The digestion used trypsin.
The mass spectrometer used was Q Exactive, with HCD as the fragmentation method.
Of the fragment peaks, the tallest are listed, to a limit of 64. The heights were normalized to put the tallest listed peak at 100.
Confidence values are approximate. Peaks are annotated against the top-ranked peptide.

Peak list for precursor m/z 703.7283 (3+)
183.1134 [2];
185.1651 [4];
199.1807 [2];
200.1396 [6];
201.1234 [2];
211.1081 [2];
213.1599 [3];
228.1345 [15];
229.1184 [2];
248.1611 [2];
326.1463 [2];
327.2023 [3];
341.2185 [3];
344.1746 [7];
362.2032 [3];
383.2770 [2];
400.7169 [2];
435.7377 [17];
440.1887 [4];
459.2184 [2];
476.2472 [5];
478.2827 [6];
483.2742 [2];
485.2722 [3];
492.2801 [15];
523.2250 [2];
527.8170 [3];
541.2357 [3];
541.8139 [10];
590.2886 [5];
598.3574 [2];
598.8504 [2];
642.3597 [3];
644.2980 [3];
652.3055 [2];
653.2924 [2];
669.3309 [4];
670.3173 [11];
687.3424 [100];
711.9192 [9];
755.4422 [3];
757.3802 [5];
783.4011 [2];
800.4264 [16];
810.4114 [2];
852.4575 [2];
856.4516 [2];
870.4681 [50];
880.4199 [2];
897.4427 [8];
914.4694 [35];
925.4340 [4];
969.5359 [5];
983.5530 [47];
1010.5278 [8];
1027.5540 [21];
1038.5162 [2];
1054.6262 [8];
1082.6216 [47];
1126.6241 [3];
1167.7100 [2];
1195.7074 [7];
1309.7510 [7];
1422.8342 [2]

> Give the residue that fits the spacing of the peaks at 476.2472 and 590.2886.
They sit 114.0414 apart, and that matches asparagine (N) (residue mass 114.0429).

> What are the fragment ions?
248.16	y(2) +TK
362.20	y(3) +N
476.25	y(4) +N
590.29	y(5) +N
687.34	y(6) +P
344.17	y(6)^2+
800.43	y(7) +L
400.72	y(7)^2+
914.47	y(8) +N
1027.55	y(9) +I
1126.62	y(10) +V
383.28	b(3) +LIR
642.36	b(6) +DGS
755.44	b(7) +I
870.47	b(8) +D
435.74	b(8)^2+
983.55	b(9) +L
492.28	b(9)^2+
1082.62	b(10) +V
541.81	b(10)^2+
1195.71	b(11) +I
598.36	b(11)^2+
1309.75	b(12) +N
1422.83	b(13) +L
711.92	b(13)^2+
459.22	y(4)-NH3
669.33	y(6)-H2O
670.32	y(6)-NH3
783.40	y(7)-NH3
897.44	y(8)-NH3
1010.53	y(9)-NH3
852.46	b(8)-H2O
483.27	b(9)-H2O^2+
199.18	a(2)
1054.63	a(10)
1167.71	a(11)
183.11	internal SI-H2O
185.17	internal LV-CO
200.14	internal IN-CO
201.12	internal SI
213.16	internal LV
228.13	internal IN
229.12	internal ID
326.15	internal PNN
327.20	internal VIN
341.22	internal INL
440.19	internal PNNN
541.24	internal PNNNT

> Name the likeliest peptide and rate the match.
LIRDGSIDLVINLPNNNTK
Probability: 99%
Not ruled out: none found

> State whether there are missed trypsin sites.
1, after R3.

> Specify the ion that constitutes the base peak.
Peak at m/z 687.3424, assigned y(6): the last 6 residues (PNNNTK), charge 1+.

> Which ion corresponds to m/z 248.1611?
m/z 248.1611 represents y(2), namely the last 2 residues (TK), charge 1+.